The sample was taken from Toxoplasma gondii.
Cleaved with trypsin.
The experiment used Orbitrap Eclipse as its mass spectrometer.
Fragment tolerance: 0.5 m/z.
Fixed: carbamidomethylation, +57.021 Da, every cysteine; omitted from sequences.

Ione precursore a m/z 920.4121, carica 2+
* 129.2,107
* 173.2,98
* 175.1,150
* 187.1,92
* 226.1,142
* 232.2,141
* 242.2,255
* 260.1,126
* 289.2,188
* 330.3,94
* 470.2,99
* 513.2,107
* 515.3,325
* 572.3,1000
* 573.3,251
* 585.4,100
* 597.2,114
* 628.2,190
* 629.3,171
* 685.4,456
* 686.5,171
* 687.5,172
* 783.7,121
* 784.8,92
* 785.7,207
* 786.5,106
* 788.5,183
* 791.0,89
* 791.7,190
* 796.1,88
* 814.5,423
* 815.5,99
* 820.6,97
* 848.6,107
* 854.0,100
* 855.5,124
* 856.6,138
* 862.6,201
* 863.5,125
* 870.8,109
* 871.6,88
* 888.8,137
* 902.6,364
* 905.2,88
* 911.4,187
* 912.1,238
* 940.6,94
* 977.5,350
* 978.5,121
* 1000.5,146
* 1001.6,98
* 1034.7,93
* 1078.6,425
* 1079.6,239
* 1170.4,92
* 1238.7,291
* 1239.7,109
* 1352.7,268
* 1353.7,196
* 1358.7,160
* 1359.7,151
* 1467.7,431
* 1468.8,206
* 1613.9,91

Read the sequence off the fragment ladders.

The precursor m/z of 920.4121 at charge 2+ translates to a neutral mass of 1838.810 Da.

Reading from the C-terminal end, the y series starts at water plus a proton (19.018):
y1 175.1: +156.1 = R
y2 289.2: +114.1 = N
y4 515.3: +226.1 = a mass that would fit E + P, or L/I + L/I
y5 572.3: +57.0 = G
y6 685.4: +113.1 = L/I
y7 814.5: +129.1 = E
y8 977.5: +163.0 = Y
y9 1078.6: +101.1 = T
y10 1238.7: +160.1 = C(+57.02)
y11 1352.7: +114.0 = N
y12 1467.7: +115.0 = D
Remainder from the last y ion to MH+: 372.1 = tentatively W + W

For the b series, read from the N-terminus and start from a proton (1.007):
b 260.1: +259.1 = a mass that would fit C(+57.02) + V, or K/Q + M
b 863.5: +603.4 = a gap of unknown composition

From b 260.1, y 1467.7 and the neutral mass: 113.0 = L/I

What the steps support is <259.1>LDNCTYELG<226.1>NR; they leave the rest open. Each L may be isoleucine.

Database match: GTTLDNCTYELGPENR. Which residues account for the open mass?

The gap of 259.1 is GTT, calculated 259.117.
The gap of 226.1 is PE, calculated 226.095.
Its calculated mass is 1838.810 Da, and the precursor gives 1838.810.

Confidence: 0.99
Explained peaks:
175.1: y1
232.2: a3
242.2: b3-18
260.1: b3
289.2: y2
470.2: b5-18
515.3: y4
572.3: y5
573.3: y5+i
585.4: b6-17
685.4: y6
686.5: y6+i
791.0: y13^2
814.5: y7
815.5: y7+i
863.5: b8
911.4: parent-18^2
977.5: y8
978.5: y8+i
1078.6: y9
1079.6: y9+i
1238.7: y10
1239.7: y10+i
1352.7: y11
1353.7: y11+i
1467.7: y12
1468.8: y12+i